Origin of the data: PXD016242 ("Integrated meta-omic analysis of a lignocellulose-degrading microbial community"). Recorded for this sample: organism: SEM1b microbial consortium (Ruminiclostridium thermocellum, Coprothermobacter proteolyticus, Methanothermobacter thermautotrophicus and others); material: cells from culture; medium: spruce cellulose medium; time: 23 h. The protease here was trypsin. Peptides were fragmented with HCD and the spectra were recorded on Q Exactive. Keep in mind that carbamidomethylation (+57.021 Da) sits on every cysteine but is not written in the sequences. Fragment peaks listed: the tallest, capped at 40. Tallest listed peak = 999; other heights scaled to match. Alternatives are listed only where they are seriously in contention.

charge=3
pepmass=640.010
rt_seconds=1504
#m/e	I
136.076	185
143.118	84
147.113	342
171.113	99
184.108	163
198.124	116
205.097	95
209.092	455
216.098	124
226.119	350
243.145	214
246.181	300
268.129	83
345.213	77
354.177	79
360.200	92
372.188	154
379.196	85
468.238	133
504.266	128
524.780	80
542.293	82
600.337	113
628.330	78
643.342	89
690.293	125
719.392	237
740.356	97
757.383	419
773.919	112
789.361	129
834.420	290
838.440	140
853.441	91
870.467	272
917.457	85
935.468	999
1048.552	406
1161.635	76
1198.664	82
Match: NKEGLTNLLTDSKEEVK (prob. 0.99)
Modifications: none
Calculated mass: 1917.0055 Da
Cleavages seen: 12 of 16
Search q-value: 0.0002
Protein: non-specific protein-tyrosine kinase (Cthe_1363, A3DF66)
Residues: 328-344
Assignments:
y1: 147.113
y2: 246.181
y4: 504.266
y6: 719.392
y6^2: 360.200
y7: 834.420
y8: 935.468
y8^2: 468.238
y9: 1048.552
y9^2: 524.780
y10: 1161.635
y14^2: 773.919
y15^2: 838.440
b2: 243.145
b3: 372.188
b5: 542.293
b6: 643.342
b7: 757.383
b7^2: 379.196
b8: 870.467
y8-H2O: 917.457
b2-NH3: 226.119
b3-H2O: 354.177
b7-NH3: 740.356
b8-NH3: 853.441
internal-GL-CO: 143.118
internal-GL: 171.113
internal-TN: 216.098